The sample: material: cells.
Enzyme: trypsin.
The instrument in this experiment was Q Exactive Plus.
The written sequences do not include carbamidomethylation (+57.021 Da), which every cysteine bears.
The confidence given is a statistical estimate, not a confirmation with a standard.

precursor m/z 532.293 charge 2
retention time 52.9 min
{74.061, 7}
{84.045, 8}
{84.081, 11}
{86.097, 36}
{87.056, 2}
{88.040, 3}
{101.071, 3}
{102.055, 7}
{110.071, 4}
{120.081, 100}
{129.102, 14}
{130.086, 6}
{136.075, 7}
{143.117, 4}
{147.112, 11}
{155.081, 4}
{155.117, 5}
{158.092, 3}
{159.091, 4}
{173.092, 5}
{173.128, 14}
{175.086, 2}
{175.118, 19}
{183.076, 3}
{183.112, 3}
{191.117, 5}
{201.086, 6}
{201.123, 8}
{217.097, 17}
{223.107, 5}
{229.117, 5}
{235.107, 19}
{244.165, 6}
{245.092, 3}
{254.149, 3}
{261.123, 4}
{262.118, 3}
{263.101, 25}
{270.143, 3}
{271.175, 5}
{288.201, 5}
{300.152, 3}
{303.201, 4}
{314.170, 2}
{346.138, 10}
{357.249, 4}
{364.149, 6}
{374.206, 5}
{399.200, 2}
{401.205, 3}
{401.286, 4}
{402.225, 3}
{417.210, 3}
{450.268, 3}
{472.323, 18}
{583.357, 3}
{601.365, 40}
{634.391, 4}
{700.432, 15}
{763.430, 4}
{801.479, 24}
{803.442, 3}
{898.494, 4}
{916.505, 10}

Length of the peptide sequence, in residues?
The peptide is 9 residues long.

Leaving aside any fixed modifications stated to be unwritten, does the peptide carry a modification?
No modifications to list.

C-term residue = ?
R (arginine).

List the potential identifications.
FDTVEAILR (99%)

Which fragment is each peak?
175.118 → y1
288.201 → y2
401.286 → y3
472.323 → y4
601.365 → y5
700.432 → y6
801.479 → y7
916.505 → y8
263.101 → b2
364.149 → b3
158.092 → y1-NH3
271.175 → y2-NH3
583.357 → y5-H2O
898.494 → y8-H2O
245.092 → b2-H2O
346.138 → b3-H2O
235.107 → a2
173.092 → int. EA-CO
173.128 → int. TV-CO
183.076 → int. EA-H2O
183.112 → int. TV-H2O
201.086 → int. EA
201.123 → int. TV
229.117 → int. VE
300.152 → int. VEA
314.170 → int. EAI
74.061 → immonium T
84.045 → immonium E-H2O
86.097 → immonium L/I
88.040 → immonium D
102.055 → immonium E
120.081 → immonium F

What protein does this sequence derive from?
NAD-dependent epimerase/dehydratase domain-containing protein (PTTT1_LOCUS32339, A0A8J9S9U8), residues 310 to 318.

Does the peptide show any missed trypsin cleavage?
None present.

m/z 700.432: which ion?
Peak m/z 700.432 -> y6: the last 6 residues (VEAILR), charge 1+.

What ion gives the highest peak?
You are looking at immonium F at m/z 120.081, which corresponds to the immonium ion of phenylalanine.